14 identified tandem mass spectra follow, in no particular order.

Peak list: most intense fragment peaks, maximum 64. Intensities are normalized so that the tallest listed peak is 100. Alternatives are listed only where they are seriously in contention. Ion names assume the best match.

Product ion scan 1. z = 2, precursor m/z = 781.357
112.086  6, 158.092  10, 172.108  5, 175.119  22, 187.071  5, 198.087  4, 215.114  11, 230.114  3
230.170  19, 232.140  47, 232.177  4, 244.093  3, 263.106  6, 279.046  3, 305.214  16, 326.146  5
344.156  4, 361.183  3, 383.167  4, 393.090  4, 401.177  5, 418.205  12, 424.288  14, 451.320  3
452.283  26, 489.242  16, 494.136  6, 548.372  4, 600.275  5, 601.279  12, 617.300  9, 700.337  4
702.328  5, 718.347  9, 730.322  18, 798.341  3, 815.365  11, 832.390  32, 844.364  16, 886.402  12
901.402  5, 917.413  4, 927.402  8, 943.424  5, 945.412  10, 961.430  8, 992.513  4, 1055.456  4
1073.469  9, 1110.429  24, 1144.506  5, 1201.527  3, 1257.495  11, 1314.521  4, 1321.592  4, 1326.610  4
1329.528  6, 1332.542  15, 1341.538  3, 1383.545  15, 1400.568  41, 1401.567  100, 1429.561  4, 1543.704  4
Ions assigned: y(1) +R = 175.119, y(2) +G = 232.140, y(3) +E = 361.183, y(4) +G = 418.205, y(5) +A = 489.242, y(6) +Q = 617.300, y(7) +T = 718.347, y(8) +N = 832.390, y(9) +E = 961.430, y(10) +C[+45.9877] = 1110.429, b(1) +[+304.2071]-F = 452.283, b(2) +C[+45.9877] = 601.279, b(3) +E = 730.322, b(4) +N = 844.364, b(5) +T = 945.412, b(6) +Q = 1073.469, b(7) +A = 1144.506, b(8) +G = 1201.527, y(1)-NH3 = 158.092, y(2)-NH3 = 215.114, y(3)-NH3 = 344.156, y(4)-NH3 = 401.177, y(6)-NH3 = 600.275, y(7)-H2O = 700.337, y(8)-NH3 = 815.365, y(9)-H2O = 943.424, b(5)-H2O = 927.402, b(6)-H2O = 1055.456, a(1) = 424.288, a(3) = 702.328, a(5) = 917.413, internal GE = 187.071, internal TQ = 230.114, internal EN = 244.093, internal C[+45.9877]E = 279.046, internal C[+45.9877]EN = 393.090, internal C[+45.9877]ENT = 494.136, R-NH3 immonium = 112.086, whole tag = 305.214
Candidate sequences:
1. [+304.2071]-FC[+45.9877]ENTQAGEGR	high

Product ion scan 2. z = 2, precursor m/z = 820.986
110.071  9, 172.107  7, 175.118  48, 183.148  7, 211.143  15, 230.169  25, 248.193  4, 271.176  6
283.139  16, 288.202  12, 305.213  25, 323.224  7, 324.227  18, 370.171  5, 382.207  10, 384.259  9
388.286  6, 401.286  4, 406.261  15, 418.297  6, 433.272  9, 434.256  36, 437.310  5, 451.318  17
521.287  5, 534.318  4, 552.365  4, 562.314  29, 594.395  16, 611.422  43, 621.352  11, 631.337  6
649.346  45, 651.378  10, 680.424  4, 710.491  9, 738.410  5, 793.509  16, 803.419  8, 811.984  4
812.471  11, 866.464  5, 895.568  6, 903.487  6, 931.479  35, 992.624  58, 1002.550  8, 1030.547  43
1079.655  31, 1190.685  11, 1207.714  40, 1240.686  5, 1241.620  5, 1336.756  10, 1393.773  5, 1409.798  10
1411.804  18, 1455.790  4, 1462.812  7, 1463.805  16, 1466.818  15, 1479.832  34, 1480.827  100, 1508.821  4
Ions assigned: y(1) +R = 175.118, y(2) +I = 288.202, y(3) +I = 401.286, y(5) +PL = 611.422, y(6) +V = 710.491, y(8) +GQ = 895.568, y(9) +P = 992.624, y(10) +S = 1079.655, y(11) +Q = 1207.714, b(1) +[TMTpro]-E = 434.256, b(2) +Q = 562.314, b(3) +S = 649.346, b(5) +PG = 803.419, b(6) +Q = 931.479, b(7) +V = 1030.547, b(9) +PL = 1240.686, y(2)-NH3 = 271.176, y(3)-NH3 = 384.259, y(5)-NH3 = 594.395, y(11)-NH3 = 1190.685, b(3)-H2O = 631.337, a(1) = 406.261, a(2) = 534.318, a(3) = 621.352, a(6) = 903.487, a(7) = 1002.550, p-H2O++ = 811.984, p-NH3++ = 812.471, internal PL-CO = 183.148, internal PL = 211.143, internal PGQ = 283.139, internal PLI = 324.227, internal QSPG = 370.171, internal PGQV = 382.207, internal PLII = 437.310, whole tag = 305.213
Candidate sequences:
1. [TMTpro]-EQSPGQVPLIIR	very high

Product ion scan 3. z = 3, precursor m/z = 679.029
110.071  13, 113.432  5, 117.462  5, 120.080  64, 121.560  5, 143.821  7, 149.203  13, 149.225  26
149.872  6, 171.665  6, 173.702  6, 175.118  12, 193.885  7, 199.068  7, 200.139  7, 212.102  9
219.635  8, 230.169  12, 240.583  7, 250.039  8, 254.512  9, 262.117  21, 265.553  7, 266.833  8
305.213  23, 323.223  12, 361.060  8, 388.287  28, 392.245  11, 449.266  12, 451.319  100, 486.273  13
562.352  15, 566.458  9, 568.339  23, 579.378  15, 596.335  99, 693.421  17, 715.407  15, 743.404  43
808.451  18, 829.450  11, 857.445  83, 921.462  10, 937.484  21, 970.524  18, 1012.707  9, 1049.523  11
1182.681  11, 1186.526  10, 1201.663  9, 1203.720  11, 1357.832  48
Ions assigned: y(1) +K[TMTpro] = 451.319, y(2) +Q = 579.378, y(3) +N = 693.421, y(4) +D = 808.451, y(5) +E = 937.484, b(1) +[TMTpro]-S = 392.245, b(2) +G = 449.266, b(3) +F = 596.335, b(4) +F = 743.404, b(5) +N = 857.445, b(6) +L = 970.524, y(2)-NH3 = 562.352, a(3) = 568.339, a(4) = 715.407, a(5) = 829.450, internal FN = 262.117, F immonium = 120.080, whole tag = 305.213
Candidate sequences:
1. [TMTpro]-SGFFNLQEDNQK[TMTpro]	very high

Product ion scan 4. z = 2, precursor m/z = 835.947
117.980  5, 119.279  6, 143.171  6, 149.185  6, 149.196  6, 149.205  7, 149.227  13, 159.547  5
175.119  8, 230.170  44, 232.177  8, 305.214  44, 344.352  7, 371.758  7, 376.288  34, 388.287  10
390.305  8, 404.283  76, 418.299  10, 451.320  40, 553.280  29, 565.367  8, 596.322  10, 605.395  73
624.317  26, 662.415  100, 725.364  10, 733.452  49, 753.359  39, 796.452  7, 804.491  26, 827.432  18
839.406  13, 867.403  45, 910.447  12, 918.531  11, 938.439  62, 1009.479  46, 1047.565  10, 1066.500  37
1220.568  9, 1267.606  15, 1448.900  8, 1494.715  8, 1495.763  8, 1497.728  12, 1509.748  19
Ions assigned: y(1) +K[+304.2071] = 451.320, y(3) +PG = 605.395, y(4) +G = 662.415, y(5) +A = 733.452, y(6) +A = 804.491, y(7) +N = 918.531, y(10) +C[+45.9877]AE = 1267.606, b(1) +[+304.2071]-V = 404.283, b(2) +C[+45.9877] = 553.280, b(3) +A = 624.317, b(4) +E = 753.359, b(5) +N = 867.403, b(6) +A = 938.439, b(7) +A = 1009.479, b(8) +G = 1066.500, b(10) +PG = 1220.568, a(1) = 376.288, a(3) = 596.322, a(4) = 725.364, a(5) = 839.406, a(6) = 910.447, p-NH3++ = 827.432, whole tag = 305.214
Candidate sequences:
1. [+304.2071]-VC[+45.9877]AENAAGPGK[+304.2071]	high

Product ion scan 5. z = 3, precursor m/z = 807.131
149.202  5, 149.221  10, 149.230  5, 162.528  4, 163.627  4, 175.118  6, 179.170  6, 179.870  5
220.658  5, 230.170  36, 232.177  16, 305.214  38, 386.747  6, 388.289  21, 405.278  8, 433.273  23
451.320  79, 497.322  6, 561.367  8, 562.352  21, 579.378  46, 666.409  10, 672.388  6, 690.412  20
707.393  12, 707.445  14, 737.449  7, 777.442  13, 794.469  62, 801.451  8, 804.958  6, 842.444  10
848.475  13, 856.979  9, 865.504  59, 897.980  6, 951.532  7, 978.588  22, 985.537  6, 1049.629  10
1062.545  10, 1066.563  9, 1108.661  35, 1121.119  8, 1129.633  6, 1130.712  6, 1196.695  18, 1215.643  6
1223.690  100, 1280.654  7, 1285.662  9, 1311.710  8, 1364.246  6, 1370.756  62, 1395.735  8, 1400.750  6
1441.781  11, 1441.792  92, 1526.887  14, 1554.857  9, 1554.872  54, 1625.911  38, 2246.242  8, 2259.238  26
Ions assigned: y(1) +K[TMTpro] = 451.320, y(2) +Q = 579.378, y(3) +Q = 707.445, y(4) +S = 794.469, y(5) +A = 865.504, y(6) +L = 978.588, y(7) +A = 1049.629, y(8) +F = 1196.695, y(9) +D = 1311.710, b(1) +[TMTpro]-Q = 433.273, b(3)++ +K[TMTpro]Q = 497.322, b(4) +D = 1108.661, b(5) +D = 1223.690, b(6) +F = 1370.756, b(7) +A = 1441.792, b(8) +L = 1554.872, b(9) +A = 1625.911, b(10)++ +S = 856.979, y(2)-H2O = 561.367, y(2)-NH3 = 562.352, y(3)-NH3 = 690.412, y(4)-NH3 = 777.442, y(5)-NH3 = 848.475, y(12)-NH3++ = 985.537, b(9)-NH3++ = 804.958, a(1) = 405.278, a(8) = 1526.887, p-NH3+++ = 801.451, whole tag = 305.214
Candidate sequences:
1. [TMTpro]-QK[TMTpro]QDDFALASQQK[TMTpro]	very high

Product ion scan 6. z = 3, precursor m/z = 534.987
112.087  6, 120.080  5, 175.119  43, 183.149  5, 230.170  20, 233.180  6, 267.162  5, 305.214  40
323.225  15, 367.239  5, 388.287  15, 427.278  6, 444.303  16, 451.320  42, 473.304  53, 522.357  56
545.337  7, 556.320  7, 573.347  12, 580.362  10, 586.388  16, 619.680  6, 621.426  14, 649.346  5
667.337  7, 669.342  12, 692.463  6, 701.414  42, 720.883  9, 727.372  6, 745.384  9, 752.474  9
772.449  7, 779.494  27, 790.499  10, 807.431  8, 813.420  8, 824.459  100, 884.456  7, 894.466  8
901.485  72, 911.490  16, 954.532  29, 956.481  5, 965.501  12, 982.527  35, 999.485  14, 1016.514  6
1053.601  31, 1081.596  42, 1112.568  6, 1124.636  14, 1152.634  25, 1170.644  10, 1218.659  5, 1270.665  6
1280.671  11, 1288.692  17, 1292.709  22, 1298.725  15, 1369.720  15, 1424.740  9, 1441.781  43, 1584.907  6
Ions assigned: y(1) +K[TMTpro] = 451.320, y(2) +A = 522.357, y(3) +V = 621.426, y(4) +A = 692.463, y(5) +S = 779.494, b(4) = 824.459, b(5) +S = 911.490, b(6) +A = 982.527, b(7) +V = 1081.596, b(8) +A = 1152.634, y(8)-H2O = 1124.636, b(2)-NH3 = 545.337, b(4)-NH3 = 807.431, b(5)-NH3 = 894.466, b(6)-NH3 = 965.501, a(6) = 954.532, a(7) = 1053.601, R-NH3 immonium = 112.087, F immonium = 120.080, whole tag = 305.214
Candidate sequences:
1. [TMTpro]-RTFDSAVAK[TMTpro]	very high

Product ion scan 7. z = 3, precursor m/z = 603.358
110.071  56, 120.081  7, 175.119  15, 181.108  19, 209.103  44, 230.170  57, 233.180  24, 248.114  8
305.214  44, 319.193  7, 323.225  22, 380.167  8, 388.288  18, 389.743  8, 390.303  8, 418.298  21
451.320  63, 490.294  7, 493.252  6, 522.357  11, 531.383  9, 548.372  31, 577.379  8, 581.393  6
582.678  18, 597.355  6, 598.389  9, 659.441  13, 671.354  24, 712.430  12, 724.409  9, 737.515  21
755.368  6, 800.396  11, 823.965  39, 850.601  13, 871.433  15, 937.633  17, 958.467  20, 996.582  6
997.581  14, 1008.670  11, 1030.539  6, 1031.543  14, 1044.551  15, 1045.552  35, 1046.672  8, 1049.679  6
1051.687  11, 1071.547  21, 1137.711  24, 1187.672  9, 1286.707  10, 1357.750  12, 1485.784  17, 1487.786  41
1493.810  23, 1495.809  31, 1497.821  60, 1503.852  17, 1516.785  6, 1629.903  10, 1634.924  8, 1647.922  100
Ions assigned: y(1) +K[+304.2071] = 451.320, y(2) +A = 522.357, y(3) +C[+45.9877] = 671.354, y(4) +E = 800.396, y(5) +A = 871.433, y(6) +S = 958.467, y(7) +L = 1071.547, b(1) +[+304.2071]-K[+304.2071] = 737.515, b(2) +L = 850.601, b(3) +S = 937.633, b(4) +A = 1008.670, b(5) +E = 1137.711, b(6) +C[+45.9877] = 1286.707, b(7) +A = 1357.750, p-H2O+++ = 597.355, whole tag = 305.214
Candidate sequences:
1. [+304.2071]-K[+304.2071]LSAEC[+45.9877]AK[+304.2071]	high

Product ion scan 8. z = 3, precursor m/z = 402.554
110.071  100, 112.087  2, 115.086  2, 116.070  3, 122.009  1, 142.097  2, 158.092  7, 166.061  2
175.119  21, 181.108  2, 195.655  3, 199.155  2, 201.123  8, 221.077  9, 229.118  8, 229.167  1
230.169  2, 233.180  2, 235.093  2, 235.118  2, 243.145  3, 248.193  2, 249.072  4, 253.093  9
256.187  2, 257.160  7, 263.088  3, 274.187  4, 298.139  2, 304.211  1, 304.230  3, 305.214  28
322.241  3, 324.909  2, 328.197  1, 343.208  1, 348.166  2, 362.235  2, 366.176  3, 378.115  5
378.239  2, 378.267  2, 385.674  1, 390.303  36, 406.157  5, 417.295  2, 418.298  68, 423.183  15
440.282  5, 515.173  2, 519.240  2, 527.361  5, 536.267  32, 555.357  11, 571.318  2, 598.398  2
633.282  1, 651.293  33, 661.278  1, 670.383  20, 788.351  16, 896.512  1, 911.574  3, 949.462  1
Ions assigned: y(1) +R = 175.119, y(2) +V = 274.187, y(3) +C[+45.9877] = 423.183, y(4) +L = 536.267, y(5) +D = 651.293, y(6) +H = 788.351, b(1) +[+304.2071]-I = 418.298, b(2) +H = 555.357, b(3) +D = 670.383, y(1)-NH3 = 158.092, y(2)-NH3 = 257.160, y(3)-NH3 = 406.157, y(4)-NH3 = 519.240, y(5)-H2O = 633.282, y(6)-H2O++ = 385.674, a(1) = 390.303, a(2) = 527.361, internal DL-CO = 201.123, internal C[+45.9877]V-CO = 221.077, internal DL = 229.118, internal LC[+45.9877]-CO = 235.093, internal C[+45.9877]V = 249.072, internal HD = 253.093, internal LC[+45.9877] = 263.088, internal HDL = 366.176, internal DLC[+45.9877] = 378.115, internal HDLC[+45.9877] = 515.173, H immonium = 110.071, R-NH3 immonium = 112.087, whole tag = 305.214
Candidate sequences:
1. [+304.2071]-IHDLC[+45.9877]VR	high

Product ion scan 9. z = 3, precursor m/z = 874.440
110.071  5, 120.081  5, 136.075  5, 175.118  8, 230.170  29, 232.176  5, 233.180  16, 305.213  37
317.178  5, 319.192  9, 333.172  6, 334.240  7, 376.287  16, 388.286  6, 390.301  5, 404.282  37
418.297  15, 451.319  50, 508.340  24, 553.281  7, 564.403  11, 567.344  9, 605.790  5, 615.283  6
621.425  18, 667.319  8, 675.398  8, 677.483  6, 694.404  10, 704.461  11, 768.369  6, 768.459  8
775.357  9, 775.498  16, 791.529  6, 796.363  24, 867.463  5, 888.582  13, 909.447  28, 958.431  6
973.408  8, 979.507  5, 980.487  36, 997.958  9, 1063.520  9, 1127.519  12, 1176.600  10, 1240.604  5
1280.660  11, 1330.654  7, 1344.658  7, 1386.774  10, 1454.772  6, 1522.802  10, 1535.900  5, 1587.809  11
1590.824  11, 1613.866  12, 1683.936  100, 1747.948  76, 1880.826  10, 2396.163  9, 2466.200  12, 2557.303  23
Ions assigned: y(1) +K[+304.2071] = 451.319, y(2) +L = 564.403, y(3) +L = 677.483, y(4) +N = 791.529, b(1) +[+304.2071]-L = 418.297, b(3) +FE = 694.404, b(5) +C[+45.9877]D = 958.431, b(7)++ +RD = 615.283, b(12)-CH4SO = 1880.826, a(1) = 390.301, F immonium = 120.081, Y immonium = 136.075, whole tag = 305.213
Candidate sequences:
1. [+304.2071]-LFEC[+45.9877]DRDQM[+15.9949]YYNLLK[+304.2071]	high

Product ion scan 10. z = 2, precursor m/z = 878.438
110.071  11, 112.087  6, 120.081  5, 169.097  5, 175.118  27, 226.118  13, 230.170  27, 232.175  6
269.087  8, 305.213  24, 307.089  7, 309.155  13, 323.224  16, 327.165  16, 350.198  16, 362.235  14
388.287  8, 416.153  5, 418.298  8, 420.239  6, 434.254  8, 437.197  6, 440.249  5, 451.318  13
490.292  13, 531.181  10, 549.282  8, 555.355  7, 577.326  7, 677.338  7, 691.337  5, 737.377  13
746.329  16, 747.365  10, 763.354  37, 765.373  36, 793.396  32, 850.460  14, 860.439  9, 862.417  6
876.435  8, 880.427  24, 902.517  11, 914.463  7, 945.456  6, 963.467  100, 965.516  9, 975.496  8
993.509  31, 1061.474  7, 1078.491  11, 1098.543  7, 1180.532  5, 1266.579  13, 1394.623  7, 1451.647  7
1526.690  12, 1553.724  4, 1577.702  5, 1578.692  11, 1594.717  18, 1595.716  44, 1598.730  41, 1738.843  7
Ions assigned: y(1) +R = 175.118, y(3) +IC[+45.9877] = 437.197, y(6) +PQT = 763.354, y(7) +L = 876.435, y(8) +S = 963.467, y(9) +D = 1078.491, y(11) +ST = 1266.579, y(12) +Q = 1394.623, b(1) +[+304.2071]-G = 362.235, b(2) +Q = 490.292, b(3) +S = 577.326, b(5) +TD = 793.396, b(6) +S = 880.427, b(7) +L = 993.509, y(2)-NH3 = 307.089, y(6)-NH3 = 746.329, y(8)-H2O = 945.456, y(9)-NH3 = 1061.474, b(6)-H2O = 862.417, b(7)-H2O = 975.496, a(7) = 965.516, internal PQ = 226.118, internal PQT-H2O = 309.155, internal PQT = 327.165, internal LPQT = 440.249, R-NH3 immonium = 112.087, whole tag = 305.213
Candidate sequences:
1. [+304.2071]-GQSTDSLPQTIC[+45.9877]R	high

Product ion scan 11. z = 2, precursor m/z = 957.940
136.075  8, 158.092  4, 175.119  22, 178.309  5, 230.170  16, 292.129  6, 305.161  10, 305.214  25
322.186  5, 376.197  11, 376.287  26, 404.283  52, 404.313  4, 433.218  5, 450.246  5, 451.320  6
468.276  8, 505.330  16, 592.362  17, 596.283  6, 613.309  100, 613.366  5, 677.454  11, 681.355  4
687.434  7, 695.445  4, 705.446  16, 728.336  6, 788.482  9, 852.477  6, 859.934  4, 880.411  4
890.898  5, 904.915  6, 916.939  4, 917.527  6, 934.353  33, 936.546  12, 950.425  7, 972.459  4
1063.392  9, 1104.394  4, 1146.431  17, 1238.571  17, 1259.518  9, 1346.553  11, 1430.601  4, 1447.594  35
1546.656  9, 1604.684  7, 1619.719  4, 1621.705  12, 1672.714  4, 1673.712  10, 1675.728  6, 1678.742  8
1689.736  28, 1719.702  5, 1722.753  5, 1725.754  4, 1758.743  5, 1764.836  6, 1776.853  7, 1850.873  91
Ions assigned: y(1) +R = 175.119, y(2) +F = 322.186, y(3) +Q = 450.246, y(4) +Y = 613.309, y(5) +D = 728.336, y(7) +GC[+45.9877] = 934.353, y(8) +E = 1063.392, b(1) +[+304.2071]-V = 404.283, b(2) +T = 505.330, b(3) +S = 592.362, b(4) +L = 705.446, b(5) +M[+15.9949] = 852.477, y(1)-NH3 = 158.092, y(2)-NH3 = 305.161, y(3)-NH3 = 433.218, y(4)-NH3 = 596.283, y(9)-CH4SO = 1146.431, y(10)-CH4SO = 1259.518, y(11)-CH4SO = 1346.553, y(12)-CH4SO = 1447.594, b(4)-H2O = 687.434, b(5)-CH4SO = 788.482, b(6)-CH4SO = 917.527, b(9)-CH4SO = 1238.571, b(12)-H2O = 1722.753, a(1) = 376.287, a(4) = 677.454, internal YQ = 292.129, Y immonium = 136.075, whole tag = 305.214
Candidate sequences:
1. [+304.2071]-VTSLM[+15.9949]EGC[+45.9877]DYQFR	high

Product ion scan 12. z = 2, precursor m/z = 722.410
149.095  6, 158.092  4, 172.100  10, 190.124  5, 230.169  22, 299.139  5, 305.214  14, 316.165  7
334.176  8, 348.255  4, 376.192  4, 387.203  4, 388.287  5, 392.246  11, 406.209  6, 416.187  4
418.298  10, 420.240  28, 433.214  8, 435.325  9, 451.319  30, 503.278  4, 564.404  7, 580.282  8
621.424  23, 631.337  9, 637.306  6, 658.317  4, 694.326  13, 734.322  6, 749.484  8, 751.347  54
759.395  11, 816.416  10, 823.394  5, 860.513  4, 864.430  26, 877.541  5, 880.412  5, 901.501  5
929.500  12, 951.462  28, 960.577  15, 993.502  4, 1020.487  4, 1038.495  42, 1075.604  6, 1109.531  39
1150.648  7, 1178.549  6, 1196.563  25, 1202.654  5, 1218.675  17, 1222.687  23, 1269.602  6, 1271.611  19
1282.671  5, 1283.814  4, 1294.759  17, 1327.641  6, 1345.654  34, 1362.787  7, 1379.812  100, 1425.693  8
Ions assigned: y(1) +K[TMTpro] = 451.319, y(2) +L = 564.404, y(3) +G = 621.424, y(4) +Q = 749.484, y(5) +Q = 877.541, b(1) +[TMTpro]-D = 420.240, b(4) +M[Oxidation]QQ = 823.394, b(5) +G = 880.412, b(6) +L = 993.502, y(5)-NH3 = 860.513, y(6)-CH4SO = 960.577, b(2)-CH4SO = 503.278, b(3)-CH4SO = 631.337, b(4)-CH4SO = 759.395, b(5)-CH4SO = 816.416, b(6)-CH4SO = 929.500, a(1) = 392.246, whole tag = 305.214
Candidate sequences:
1. [TMTpro]-DM[Oxidation]QQGLK[TMTpro]	very high

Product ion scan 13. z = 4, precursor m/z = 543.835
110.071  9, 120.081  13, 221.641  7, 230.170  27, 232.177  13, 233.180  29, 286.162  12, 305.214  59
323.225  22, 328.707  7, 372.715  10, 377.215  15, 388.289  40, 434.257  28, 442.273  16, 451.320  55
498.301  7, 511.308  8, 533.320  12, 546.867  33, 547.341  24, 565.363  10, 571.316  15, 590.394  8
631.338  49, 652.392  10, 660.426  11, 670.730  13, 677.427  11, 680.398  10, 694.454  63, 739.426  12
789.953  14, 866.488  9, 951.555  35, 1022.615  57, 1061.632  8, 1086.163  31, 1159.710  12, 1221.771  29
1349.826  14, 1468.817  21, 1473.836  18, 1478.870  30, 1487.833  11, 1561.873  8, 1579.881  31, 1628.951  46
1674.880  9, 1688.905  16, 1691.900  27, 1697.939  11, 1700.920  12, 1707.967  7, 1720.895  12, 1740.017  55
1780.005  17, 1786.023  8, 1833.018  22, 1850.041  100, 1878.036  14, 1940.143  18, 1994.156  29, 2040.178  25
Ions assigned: y(1) +K[TMTpro] = 451.320, y(3) +SR = 694.454, y(5) +QE = 951.555, b(1) +[TMTpro]-E = 434.257, b(2) +I = 547.341, b(3) +L = 660.426, b(4)++ +K[TMTpro] = 546.867, b(5) +E = 1221.771, b(6) +Q = 1349.826, b(7) +E = 1478.870, y(2)-NH3 = 590.394, y(3)-NH3 = 677.427, whole tag = 305.214
Candidate sequences:
1. [TMTpro]-EILK[TMTpro]EQESRK[TMTpro]	very high

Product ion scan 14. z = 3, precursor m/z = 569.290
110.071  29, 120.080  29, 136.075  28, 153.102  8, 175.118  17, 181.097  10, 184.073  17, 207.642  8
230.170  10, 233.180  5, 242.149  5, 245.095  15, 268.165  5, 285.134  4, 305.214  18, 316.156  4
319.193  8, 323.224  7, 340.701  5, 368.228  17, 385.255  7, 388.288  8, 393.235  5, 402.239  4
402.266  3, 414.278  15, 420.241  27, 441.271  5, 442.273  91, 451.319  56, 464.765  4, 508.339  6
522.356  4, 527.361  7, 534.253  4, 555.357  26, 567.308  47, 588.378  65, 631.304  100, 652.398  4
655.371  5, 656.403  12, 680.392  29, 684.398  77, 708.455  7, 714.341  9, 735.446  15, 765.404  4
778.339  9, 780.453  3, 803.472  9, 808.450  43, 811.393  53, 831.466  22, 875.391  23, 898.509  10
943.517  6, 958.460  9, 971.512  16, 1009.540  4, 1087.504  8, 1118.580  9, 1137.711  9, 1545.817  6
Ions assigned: y(1) +R = 175.118, y(3) +PL = 385.255, y(4) +C[+45.9877] = 534.253, y(5) +P = 631.304, y(5)++ = 316.156, y(6) +M[+15.9949] = 778.339, y(7) +P = 875.391, b(1) +[+304.2071]-H = 442.273, b(2) +I = 555.357, b(3) +E = 684.398, b(4) +F = 831.466, b(5)++ +P = 464.765, y(3)-NH3 = 368.228, y(6)-CH4SO = 714.341, y(7)-CH4SO = 811.393, y(8)-CH4SO = 958.460, y(9)-CH4SO = 1087.504, a(1) = 414.278, a(2) = 527.361, a(3) = 656.403, a(4) = 803.472, internal PM[+15.9949] = 245.095, H immonium = 110.071, F immonium = 120.080, whole tag = 305.214
Candidate sequences:
1. [+304.2071]-HIEFPM[+15.9949]PC[+45.9877]PLR	high

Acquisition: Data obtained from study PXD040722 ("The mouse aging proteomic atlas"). The sample comes from Mus musculus. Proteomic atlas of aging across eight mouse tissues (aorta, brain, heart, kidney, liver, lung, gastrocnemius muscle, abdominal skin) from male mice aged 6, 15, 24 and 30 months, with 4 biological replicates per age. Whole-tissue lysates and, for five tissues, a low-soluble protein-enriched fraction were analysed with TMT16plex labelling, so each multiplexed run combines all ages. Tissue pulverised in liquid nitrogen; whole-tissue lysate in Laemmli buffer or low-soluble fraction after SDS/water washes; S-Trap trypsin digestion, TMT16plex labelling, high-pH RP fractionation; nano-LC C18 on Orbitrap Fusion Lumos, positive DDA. The digest was prepared with trypsin. The peptides were measured on Orbitrap Fusion Lumos.